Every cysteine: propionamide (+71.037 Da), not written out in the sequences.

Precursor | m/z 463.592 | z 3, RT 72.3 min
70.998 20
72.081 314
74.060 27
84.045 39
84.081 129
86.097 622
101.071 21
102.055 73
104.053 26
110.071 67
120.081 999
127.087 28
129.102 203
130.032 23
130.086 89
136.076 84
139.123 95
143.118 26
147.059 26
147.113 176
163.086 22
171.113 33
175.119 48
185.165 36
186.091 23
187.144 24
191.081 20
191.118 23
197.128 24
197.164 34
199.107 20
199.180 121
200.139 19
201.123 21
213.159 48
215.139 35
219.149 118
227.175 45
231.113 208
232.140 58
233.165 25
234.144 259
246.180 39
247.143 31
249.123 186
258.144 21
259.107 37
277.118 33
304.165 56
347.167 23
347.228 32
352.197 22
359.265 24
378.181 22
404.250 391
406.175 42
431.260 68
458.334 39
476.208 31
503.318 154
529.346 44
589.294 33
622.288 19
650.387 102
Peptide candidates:
1. TLHYECIVLVK - confident, 99%
PTMs: only the fixed ones
Elemental formula: C64H105N15O17S
Theoretical neutral mass: 1387.7534 Da
Matched intensity: 35%
From protein: ADP-sugar pyrophosphatase (NUDT5, Q9UKK9)
Location: 71-81
Measured neutral mass: 1387.754 Da
Residues whose order the peaks leave open: T1-L2, Y4-I7
Marked peaks:
70.998 20 unassigned
72.081 314 immonium V
74.060 27 y1++
84.045 39 immonium E-H2O
84.081 129 immonium K-NH3
86.097 622 immonium L/I
101.071 21 unassigned
102.055 73 immonium E
104.053 26 unassigned
110.071 67 immonium H
120.081 999 unassigned
127.087 28 unassigned
129.102 203 y1-H2O+
130.032 23 unassigned
130.086 89 y1-NH3+
136.076 84 immonium Y
139.123 95 unassigned
143.118 26 unassigned
147.059 26 unassigned
147.113 176 y1+
163.086 22 unassigned
171.113 33 unassigned
175.119 48 unassigned
185.165 36 unassigned
186.091 23 unassigned
187.144 24 a2+
191.081 20 unassigned
191.118 23 unassigned
197.128 24 b2-H2O+
197.164 34 unassigned
199.107 20 unassigned
199.180 121 unassigned
200.139 19 unassigned
201.123 21 unassigned
213.159 48 unassigned
215.139 35 b2+
219.149 118 unassigned
227.175 45 unassigned
231.113 208 unassigned
232.140 58 unassigned
233.165 25 unassigned
234.144 259 unassigned
246.180 39 y2+
247.143 31 unassigned
249.123 186 unassigned
258.144 21 unassigned
259.107 37 unassigned
277.118 33 unassigned
304.165 56 unassigned
347.167 23 unassigned
347.228 32 unassigned
352.197 22 b3+
359.265 24 y3+
378.181 22 unassigned
404.250 391 unassigned
406.175 42 unassigned
431.260 68 unassigned
458.334 39 y4+
476.208 31 unassigned
503.318 154 unassigned
529.346 44 unassigned
589.294 33 unassigned
622.288 19 unassigned
650.387 102 unassigned
Likely also present: EFFVGLSK (2+), giving 234.14 y2+ | 277.12 b2+ | 347.23 y3+ | 404.25 y4+ | 503.32 y5+ | 650.39 y6+

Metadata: The sample was obtained from Homo sapiens. The peptides come from proteins digested with trypsin. Acquisition instrument: Q Exactive.